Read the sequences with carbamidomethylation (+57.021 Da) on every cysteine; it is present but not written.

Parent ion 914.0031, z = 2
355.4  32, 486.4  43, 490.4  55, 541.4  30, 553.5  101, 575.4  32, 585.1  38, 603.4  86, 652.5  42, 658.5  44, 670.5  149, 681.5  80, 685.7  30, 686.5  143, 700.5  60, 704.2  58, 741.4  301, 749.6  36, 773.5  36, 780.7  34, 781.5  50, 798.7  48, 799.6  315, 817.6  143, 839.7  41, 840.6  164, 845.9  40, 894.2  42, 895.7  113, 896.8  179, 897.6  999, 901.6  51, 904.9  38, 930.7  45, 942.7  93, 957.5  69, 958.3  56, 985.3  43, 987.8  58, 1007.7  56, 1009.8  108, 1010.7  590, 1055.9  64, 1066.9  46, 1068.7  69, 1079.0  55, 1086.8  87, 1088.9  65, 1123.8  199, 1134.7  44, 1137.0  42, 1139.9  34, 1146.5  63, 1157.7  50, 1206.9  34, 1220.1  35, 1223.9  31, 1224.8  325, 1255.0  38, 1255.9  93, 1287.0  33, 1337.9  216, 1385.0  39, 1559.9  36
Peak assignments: [(355.4, "y3 +SIK[+8.0142]"), (541.4, "y5 +DA"), (670.5, "y6 +E"), (741.4, "y7 +A"), (840.6, "y8 +V"), (897.6, "y9 +G"), (1010.7, "y10 +L"), (1123.8, "y11 +I"), (1224.8, "y12 +T"), (1337.9, "y13 +I"), (490.4, "b5"), (603.4, "b6 +I"), (817.6, "b8 +TI"), (930.7, "b9 +L"), (987.8, "b10 +G"), (1086.8, "b11 +V"), (1157.7, "b12 +A"), (1559.9, "b16"), (652.5, "y6-H2O"), (553.5, "y11-H2O++"), (1206.9, "y12-H2O"), (686.5, "b7-H2O"), (799.6, "b8-H2O"), (1068.7, "b11-H2O"), (1139.9, "b12-H2O"), (575.4, "a6")]
Likeliest peptide: FGADVITILGVAEDASIK[+8.0142]
ID confidence: very strong, 99%
Close rivals: n/a
PTMs: a heavy SILAC label on K18 | Molecular formula: C76[13C]6H135N17[15N]2O27 | Calculated monoisotopic mass: 1825.9917 Da | Mass error: -0.0 ppm | Intensity explained: 67% | Bonds covered: 11 of 17 | Protein: 3-hexulose-6-phosphate synthase (SAV0570, Q99W39) | Location: 76-93 | Organism: Staphylococcus aureus | Stretches of unproven order: F1-V5, D14-A15, I17-K18

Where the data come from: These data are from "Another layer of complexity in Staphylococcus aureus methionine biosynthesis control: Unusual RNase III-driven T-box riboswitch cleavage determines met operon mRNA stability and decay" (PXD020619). The sample derives from Staphylococcus aureus subsp. aureus str. Newman. Conditions of this sample: strain: Newman; material: cells; medium: chemically defined medium without methionine; treatment: methionine addition after methionine deprivation; dose: 10 mM methionine. Enzyme used for proteolysis: trypsin. Fragment masses are of low resolution, good to about 0.5 m/z.